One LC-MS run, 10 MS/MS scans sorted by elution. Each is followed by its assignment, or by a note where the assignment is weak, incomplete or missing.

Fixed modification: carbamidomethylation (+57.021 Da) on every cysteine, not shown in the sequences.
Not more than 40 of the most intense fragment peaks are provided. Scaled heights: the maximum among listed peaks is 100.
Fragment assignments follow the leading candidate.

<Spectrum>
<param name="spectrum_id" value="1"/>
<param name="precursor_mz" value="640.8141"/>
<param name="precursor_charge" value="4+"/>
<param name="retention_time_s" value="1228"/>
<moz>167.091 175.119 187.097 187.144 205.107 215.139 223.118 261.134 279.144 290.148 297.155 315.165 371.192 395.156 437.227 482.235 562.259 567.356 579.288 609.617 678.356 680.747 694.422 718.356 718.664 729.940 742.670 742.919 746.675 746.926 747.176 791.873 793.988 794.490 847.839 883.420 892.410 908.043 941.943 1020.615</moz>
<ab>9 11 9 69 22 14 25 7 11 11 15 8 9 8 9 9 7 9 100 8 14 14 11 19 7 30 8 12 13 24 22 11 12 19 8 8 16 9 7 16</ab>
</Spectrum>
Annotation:
| m/z | ion |
|---|---|
| 175.12 | y_1 |
| 290.15 | y_5^2 |
| 297.16 | int. LSN-H2O |
| 315.17 | int. LSN |
| 437.23 | y_8-H2O^2 |
| 482.24 | y_4 |
| 562.26 | y_5-NH3 |
| 579.29 | y_5 |
| 678.36 | y_6 |
| 718.36 | b_13^2 |
| 791.87 | b_14^2 |
| 892.41 | b_16^2 |
| 941.94 | b_17^2 |
First choice: GLSNHFQVSHTINM(+15.99)SNVVPSGYR
Est. probability: 0.90
Close rivals: n/a
Backbone bonds with an ion: 7 of 22 | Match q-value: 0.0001 | From protein: Mitochondrial import receptor subunit TOM40 homolog 1 (Tom40, Q9U4L6) | Observed mass: 2559.227 Da

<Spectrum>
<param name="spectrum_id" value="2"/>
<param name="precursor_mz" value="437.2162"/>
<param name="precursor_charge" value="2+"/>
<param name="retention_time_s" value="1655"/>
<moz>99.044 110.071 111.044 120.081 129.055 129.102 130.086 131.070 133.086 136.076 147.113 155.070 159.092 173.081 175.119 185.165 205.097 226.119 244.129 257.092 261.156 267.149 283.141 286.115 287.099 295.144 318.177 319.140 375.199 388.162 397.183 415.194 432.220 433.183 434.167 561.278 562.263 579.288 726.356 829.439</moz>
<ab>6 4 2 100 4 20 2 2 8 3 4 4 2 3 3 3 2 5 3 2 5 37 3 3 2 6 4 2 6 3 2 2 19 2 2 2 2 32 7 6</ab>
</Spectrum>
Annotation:
| m/z | ion |
|---|---|
| 120.08 | Imm-F |
| 129.10 | y_1-H2O |
| 130.09 | y_1-NH3 |
| 147.11 | y_1 |
| 205.10 | int. FG |
| 244.13 | y_2-NH3 |
| 261.16 | y_2 |
| 267.15 | a_2 |
| 286.12 | int. GGGN |
| 295.14 | b_2 |
| 318.18 | y_3 |
| 319.14 | int. FGGG |
| 375.20 | y_4 |
| 415.19 | y_5-NH3 |
| 432.22 | y_5 |
| 562.26 | y_6-NH3 |
| 579.29 | y_6 |
| 726.36 | y_7 |
First choice: FFFGGGNK
Est. probability: 0.99
Close rivals: n/a
Backbone bonds with an ion: 7 of 7 | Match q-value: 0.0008 | From protein: E3 SUMO-protein ligase RanBP2 (Nup358, A0A0B4K7J2) | Observed mass: 872.418 Da

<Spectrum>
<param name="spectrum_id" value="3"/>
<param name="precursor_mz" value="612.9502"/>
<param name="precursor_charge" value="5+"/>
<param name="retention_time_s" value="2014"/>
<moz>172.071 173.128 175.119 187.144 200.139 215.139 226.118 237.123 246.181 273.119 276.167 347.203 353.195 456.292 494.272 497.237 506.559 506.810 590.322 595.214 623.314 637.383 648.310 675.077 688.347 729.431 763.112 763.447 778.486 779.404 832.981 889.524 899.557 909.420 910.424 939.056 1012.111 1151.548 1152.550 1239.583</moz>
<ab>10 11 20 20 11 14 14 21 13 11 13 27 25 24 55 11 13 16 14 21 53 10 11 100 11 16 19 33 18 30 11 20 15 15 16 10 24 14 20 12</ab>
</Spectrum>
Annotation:
| m/z | ion |
|---|---|
| 172.07 | b_2 |
| 246.18 | y_2 |
| 273.12 | b_3 |
| 675.08 | y_18^3 |
| 729.43 | y_19^3 |
| 763.11 | y_20^3 |
| 763.45 | y_20^3+i |
| 778.49 | y_14^2 |
| 899.56 | y_16^2 |
| 1012.11 | y_18^2 |
First choice: GNTLTSSITYPQNKGEILIHRPAPIIVK
Est. probability: 0.90
Close rivals: n/a
Backbone bonds with an ion: 8 of 27 | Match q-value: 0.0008 | From protein: Chorion protein S38 (Cp38, P07183) | Observed mass: 3059.715 Da

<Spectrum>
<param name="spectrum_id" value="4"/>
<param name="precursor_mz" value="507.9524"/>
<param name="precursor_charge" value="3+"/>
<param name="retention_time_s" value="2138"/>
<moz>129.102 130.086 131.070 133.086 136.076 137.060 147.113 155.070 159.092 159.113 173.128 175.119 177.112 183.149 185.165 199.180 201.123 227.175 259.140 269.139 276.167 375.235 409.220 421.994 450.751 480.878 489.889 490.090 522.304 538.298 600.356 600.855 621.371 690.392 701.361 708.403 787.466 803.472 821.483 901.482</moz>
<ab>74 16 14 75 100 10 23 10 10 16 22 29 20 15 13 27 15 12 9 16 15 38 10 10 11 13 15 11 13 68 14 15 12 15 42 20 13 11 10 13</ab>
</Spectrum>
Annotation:
| m/z | ion |
|---|---|
| 136.08 | Imm-Y |
| 173.13 | int. SL-CO |
| 175.12 | y_1 |
| 201.12 | int. SL |
| 259.14 | y_2-NH3 |
| 276.17 | y_2 |
| 375.24 | y_3 |
| 409.22 | b_4 |
| 522.30 | b_5 |
| 538.30 | y_4 |
| 621.37 | b_6 |
| 690.39 | b_7-H2O |
| 701.36 | y_5 |
| 708.40 | b_7 |
| 803.47 | b_8-H2O |
| 821.48 | b_8 |
| 901.48 | y_7 |
First choice: LASHLVSLYYVTR
Est. probability: 0.99
Close rivals: n/a
Backbone bonds with an ion: 9 of 12 | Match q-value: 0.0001 | From protein: DNA replication licensing factor MCM4 (dpa, Q26454) | Observed mass: 1520.835 Da

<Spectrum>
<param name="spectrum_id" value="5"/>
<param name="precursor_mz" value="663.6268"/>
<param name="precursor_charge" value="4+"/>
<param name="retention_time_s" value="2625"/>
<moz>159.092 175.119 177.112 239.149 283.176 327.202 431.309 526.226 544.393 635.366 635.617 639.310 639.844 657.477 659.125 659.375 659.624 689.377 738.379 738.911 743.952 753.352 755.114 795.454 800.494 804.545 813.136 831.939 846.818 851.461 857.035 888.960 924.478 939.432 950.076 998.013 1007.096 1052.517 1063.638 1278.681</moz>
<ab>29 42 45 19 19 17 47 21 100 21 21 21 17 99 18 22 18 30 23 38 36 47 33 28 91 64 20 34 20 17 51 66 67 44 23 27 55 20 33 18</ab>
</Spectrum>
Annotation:
| m/z | ion |
|---|---|
| 159.09 | Imm-W |
| 175.12 | y_1 |
| 431.31 | y_3 |
| 526.23 | b_5 |
| 544.39 | y_4 |
| 635.37 | y_21^4 |
| 635.62 | y_21^4+i |
| 639.31 | b_6 |
| 639.84 | b_11^2 |
| 657.48 | y_5 |
| 659.13 | p-H2O^4 |
| 659.38 | p-NH3^4 |
| 659.62 | p-NH3^4+i |
| 743.95 | y_12^2 |
| 753.35 | b_7 |
| 755.11 | y_18^3 |
| 800.49 | y_13^2 |
| 804.55 | y_6 |
| 813.14 | y_20^3 |
| 831.94 | b_14^2 |
| 846.82 | y_21^3 |
| 857.04 | y_14^2 |
| 888.96 | b_15^2 |
| 924.48 | b_16^2 |
| 939.43 | b_8 |
| 950.08 | y_15^2 |
| 998.01 | b_17^2 |
| 1007.10 | y_16^2 |
| 1052.52 | b_9 |
| 1063.64 | y_17^2 |
| 1278.68 | b_11 |
First choice: (+42.01)-ATSSHLNWLIIRNNNAFLLKKR
Est. probability: 0.99
Close rivals: n/a
Backbone bonds with an ion: 17 of 21 | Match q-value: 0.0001 | Observed mass: 2650.478 Da

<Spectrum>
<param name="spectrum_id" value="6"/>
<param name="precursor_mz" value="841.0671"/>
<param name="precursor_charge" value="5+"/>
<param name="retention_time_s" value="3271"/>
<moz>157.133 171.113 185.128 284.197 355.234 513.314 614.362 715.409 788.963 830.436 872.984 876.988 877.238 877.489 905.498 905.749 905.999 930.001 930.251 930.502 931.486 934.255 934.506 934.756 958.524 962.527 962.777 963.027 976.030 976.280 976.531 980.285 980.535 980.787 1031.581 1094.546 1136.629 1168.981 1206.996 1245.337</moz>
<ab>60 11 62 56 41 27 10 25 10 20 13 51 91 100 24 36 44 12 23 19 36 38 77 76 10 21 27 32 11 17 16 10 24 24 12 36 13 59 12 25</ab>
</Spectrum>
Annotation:
| m/z | ion |
|---|---|
| 157.13 | a_2 |
| 185.13 | b_2 |
| 284.20 | b_3 |
| 355.23 | b_4 |
| 513.31 | y_5 |
| 614.36 | y_6 |
| 715.41 | y_7 |
| 830.44 | y_8 |
| 931.49 | y_9 |
| 1031.58 | y_28^3 |
| 1094.55 | y_10 |
| 1136.63 | y_31^3 |
| 1168.98 | y_32^3 |
| 1207.00 | y_33^3 |
| 1245.34 | y_34^3 |
First choice: AIVAIDNPSDIFVISSRPIGQRAVLKFAKYTDTTPIAGR
Est. probability: 0.90
Close rivals: n/a
Backbone bonds with an ion: 14 of 38 | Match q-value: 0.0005 | Observed mass: 4200.299 Da

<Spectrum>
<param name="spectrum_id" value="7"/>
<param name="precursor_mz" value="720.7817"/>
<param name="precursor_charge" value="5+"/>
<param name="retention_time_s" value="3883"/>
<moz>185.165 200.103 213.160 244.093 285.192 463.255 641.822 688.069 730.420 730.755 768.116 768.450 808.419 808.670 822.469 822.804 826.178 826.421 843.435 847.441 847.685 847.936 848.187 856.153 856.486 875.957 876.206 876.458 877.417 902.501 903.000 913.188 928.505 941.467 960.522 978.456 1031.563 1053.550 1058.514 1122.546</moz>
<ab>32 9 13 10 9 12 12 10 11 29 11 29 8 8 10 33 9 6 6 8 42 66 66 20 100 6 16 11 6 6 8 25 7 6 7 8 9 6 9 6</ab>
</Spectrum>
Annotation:
| m/z | ion |
|---|---|
| 185.17 | a_2 |
| 213.16 | b_2 |
| 641.82 | y_11^2 |
| 877.42 | y_15^2 |
| 941.47 | y_16^2 |
| 1058.51 | y_18^2 |
| 1122.55 | y_19^2 |
First choice: VLSAGARSGIFLALQSFKQEVDYACRGPVQGFK
Est. probability: 0.60
Close rivals: n/a
Observed mass: 3598.872 Da

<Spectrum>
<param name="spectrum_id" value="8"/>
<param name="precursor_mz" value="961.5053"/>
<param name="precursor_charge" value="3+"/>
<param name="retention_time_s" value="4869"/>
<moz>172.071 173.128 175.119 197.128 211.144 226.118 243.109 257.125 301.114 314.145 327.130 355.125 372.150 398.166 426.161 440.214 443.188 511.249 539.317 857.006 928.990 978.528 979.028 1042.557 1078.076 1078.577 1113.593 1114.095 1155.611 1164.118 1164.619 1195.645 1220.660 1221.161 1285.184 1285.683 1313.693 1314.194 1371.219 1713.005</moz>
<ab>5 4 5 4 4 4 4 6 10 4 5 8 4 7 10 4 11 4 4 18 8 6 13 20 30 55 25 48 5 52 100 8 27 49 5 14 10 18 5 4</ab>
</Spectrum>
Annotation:
| m/z | ion |
|---|---|
| 175.12 | y_1 |
| 243.11 | int. ANG |
| 257.13 | b_3 |
| 301.11 | int. NGE |
| 314.15 | b_4 |
| 372.15 | int. ANGE |
| 426.16 | b_5-NH3 |
| 443.19 | b_5 |
| 928.99 | y_15^2 |
| 978.53 | y_16^2 |
| 979.03 | y_16^2+i |
| 1042.56 | y_17^2 |
| 1078.08 | y_18^2 |
| 1078.58 | y_18^2+i |
| 1113.59 | y_19^2 |
| 1114.10 | y_19^2+i |
| 1155.61 | y_20-NH3^2 |
| 1164.12 | y_20^2 |
| 1164.62 | y_20^2+i |
| 1195.65 | y_10 |
| 1220.66 | y_21^2 |
| 1221.16 | y_21^2+i |
| 1285.18 | y_22^2 |
| 1313.69 | y_23^2 |
| 1314.19 | y_23^2+i |
First choice: AANGEITAAQVNMFLRPFVTYIATQR
Est. probability: 0.90
Close rivals: n/a
Backbone bonds with an ion: 11 of 25 | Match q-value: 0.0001 | From protein: Ribosomal RNA processing protein 1 homolog (Nnp-1, Q9VJZ7) | Observed mass: 2881.494 Da

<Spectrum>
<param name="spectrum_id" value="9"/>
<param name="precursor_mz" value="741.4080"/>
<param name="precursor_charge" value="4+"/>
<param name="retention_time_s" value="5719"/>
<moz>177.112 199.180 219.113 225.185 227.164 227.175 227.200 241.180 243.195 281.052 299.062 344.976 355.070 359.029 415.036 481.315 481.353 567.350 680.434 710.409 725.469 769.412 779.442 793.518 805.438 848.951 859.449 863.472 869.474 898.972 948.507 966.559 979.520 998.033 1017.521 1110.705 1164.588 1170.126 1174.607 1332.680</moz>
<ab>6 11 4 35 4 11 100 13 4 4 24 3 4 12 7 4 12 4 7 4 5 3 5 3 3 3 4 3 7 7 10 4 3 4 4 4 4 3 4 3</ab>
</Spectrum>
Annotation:
| m/z | ion |
|---|---|
| 199.18 | a_2 |
| 227.18 | b_2 |
| 769.41 | y_14^2 |
| 898.97 | y_17^2 |
| 948.51 | y_18^2 |
| 966.56 | y_9 |
| 998.03 | y_19^2 |
First choice: IIMPGLTELVVTSAQQVTDHLIRGSAGR
Est. probability: 0.60
Close rivals: n/a
Observed mass: 2961.603 Da

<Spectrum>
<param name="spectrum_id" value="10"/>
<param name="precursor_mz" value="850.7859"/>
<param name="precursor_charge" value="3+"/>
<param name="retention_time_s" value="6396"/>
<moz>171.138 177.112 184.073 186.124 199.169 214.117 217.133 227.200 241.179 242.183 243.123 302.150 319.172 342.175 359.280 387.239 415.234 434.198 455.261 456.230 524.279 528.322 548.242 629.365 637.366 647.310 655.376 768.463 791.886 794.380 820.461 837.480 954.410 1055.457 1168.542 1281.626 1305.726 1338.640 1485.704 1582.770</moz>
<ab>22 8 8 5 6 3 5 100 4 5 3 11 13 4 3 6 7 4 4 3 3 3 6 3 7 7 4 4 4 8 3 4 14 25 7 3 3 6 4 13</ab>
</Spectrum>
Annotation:
| m/z | ion |
|---|---|
| 186.12 | a_2 |
| 214.12 | b_2 |
| 302.15 | int. PFG |
| 319.17 | y_3 |
| 342.18 | b_3 |
| 415.23 | int. IPFG |
| 434.20 | y_4 |
| 455.26 | b_4 |
| 524.28 | b_5-H2O |
| 528.32 | int. PFGLL |
| 548.24 | y_5 |
| 629.37 | int. PFGLLT |
| 637.37 | b_6-H2O |
| 647.31 | y_6 |
| 655.38 | b_6 |
| 768.46 | b_7 |
| 791.89 | y_14^2 |
| 794.38 | y_7 |
| 837.48 | b_8-H2O |
| 954.41 | y_8 |
| 1055.46 | y_9 |
| 1168.54 | y_10 |
| 1281.63 | y_11 |
| 1338.64 | y_12 |
| 1485.70 | y_13 |
| 1582.77 | y_14 |
First choice: NVQLSLLSIPFGLLTCFVNDGSR
Est. probability: 0.99
Close rivals: n/a
Backbone bonds with an ion: 17 of 22 | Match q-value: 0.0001 | From protein: EG:100G10.5 protein (Ugalt, O76865) | Observed mass: 2549.336 Da

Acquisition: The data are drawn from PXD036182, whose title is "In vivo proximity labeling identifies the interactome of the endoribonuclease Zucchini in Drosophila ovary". In terms of species, the sample is from Drosophila melanogaster. Enzyme used for proteolysis: trypsin. The measurements used Orbitrap Eclipse as the mass spectrometer and HCD for fragmentation.